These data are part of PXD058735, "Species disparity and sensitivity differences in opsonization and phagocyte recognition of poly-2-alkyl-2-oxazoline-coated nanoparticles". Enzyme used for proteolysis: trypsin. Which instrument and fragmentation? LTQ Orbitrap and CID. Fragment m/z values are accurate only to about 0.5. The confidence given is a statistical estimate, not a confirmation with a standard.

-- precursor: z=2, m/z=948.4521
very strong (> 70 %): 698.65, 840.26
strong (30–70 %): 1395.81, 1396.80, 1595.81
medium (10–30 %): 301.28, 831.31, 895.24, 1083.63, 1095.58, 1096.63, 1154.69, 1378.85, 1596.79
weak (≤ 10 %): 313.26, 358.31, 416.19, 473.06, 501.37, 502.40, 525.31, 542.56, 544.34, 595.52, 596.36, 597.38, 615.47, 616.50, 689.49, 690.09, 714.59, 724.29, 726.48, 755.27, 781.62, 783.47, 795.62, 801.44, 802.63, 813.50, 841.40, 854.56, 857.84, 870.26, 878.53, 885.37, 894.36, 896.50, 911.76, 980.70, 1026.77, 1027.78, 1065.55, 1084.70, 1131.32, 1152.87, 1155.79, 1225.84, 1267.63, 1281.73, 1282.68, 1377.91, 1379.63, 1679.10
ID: GC(+57.02)P(+15.99)GLP(+15.99)GAAGPKGEAGADGPK
ID confidence: 75%
Other possibilities: none
Ions assigned: y3 = 301.28; y4 = 416.19; y6 = 544.34; y7 = 615.47; y9 = 801.44; y11 = 1026.77; y12 = 1083.63; y12^2 = 542.56; y13 = 1154.69; y14 = 1225.84; y15 = 1282.68; y16 = 1395.81; y16^2 = 698.65; y19^2 = 840.26; b5 = 501.37; b9 = 813.50; b12 = 1095.58; b14 = 1281.73; b18 = 1595.81; y8-H2O = 726.48; y12-H2O = 1065.55; y16-H2O = 1377.91; y16-NH3 = 1378.85; y16-H2O^2 = 689.49; y19-H2O^2 = 831.31; b3-H2O = 313.26; b5 iso1 = 502.40; y7 iso1 = 616.50; y9 iso1 = 802.63; y11 iso1 = 1027.78; y12 iso1 = 1084.70; b12 iso1 = 1096.63; y13 iso1 = 1155.79; y16 iso1 = 1396.80; b18 iso1 = 1596.79